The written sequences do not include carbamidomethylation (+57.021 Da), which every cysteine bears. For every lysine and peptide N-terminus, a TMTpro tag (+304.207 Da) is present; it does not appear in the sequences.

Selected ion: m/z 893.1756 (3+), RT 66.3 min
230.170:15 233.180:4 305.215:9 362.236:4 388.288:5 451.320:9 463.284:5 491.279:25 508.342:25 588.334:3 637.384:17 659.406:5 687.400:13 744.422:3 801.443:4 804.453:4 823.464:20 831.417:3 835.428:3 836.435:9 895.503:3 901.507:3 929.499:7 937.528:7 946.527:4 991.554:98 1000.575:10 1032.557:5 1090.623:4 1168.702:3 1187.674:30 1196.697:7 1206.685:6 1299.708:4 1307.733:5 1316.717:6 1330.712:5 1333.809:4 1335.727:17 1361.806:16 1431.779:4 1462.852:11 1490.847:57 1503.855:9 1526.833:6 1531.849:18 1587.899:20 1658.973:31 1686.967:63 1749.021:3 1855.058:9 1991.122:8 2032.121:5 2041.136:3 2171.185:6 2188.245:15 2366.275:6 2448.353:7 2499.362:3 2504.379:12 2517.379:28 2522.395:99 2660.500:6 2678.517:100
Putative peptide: GEPVGGQKEPVPAWEGK
Chance of being right: 99%
Competing matches: nothing close
Modified residues: only the fixed ones
Theoretical neutral mass: 2676.5057 Da
Precursor mass error: -0.3 ppm
Cleavages seen: 15 of 16
Order not shown by the fragments: P12-A13
Explained peaks: {"991.554": "y6", "1686.967": "b11", "1490.847": "b9", "1658.973": "a11", "1187.674": "y8", "491.279": "b2", "508.342": "y2", "823.464": "y4", "1587.899": "b10", "637.384": "y3", "1361.806": "b8", "687.400": "b4", "1462.852": "a9", "1855.058": "b13", "451.320": "y1", "305.215": "intact tag", "1991.122": "y13", "929.499": "b7", "1316.717": "y9", "659.406": "a4", "463.284": "a2", "362.236": "b1", "801.443": "b6", "1090.623": "y7", "1333.809": "a8", "1749.021": "y10", "901.507": "a7", "588.334": "b3", "2041.136": "b14", "744.422": "b5"}

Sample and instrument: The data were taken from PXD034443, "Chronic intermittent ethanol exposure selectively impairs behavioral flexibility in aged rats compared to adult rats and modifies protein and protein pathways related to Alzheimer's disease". Sample origin: Rattus norvegicus. Experimental condition: material: hippocampus; time: young adult (8 weeks old at start); tmt mix: ethanol gavage and water gavage rats; fraction: 1. Protein cleavage by trypsin. The peptides were measured on Q Exactive HF.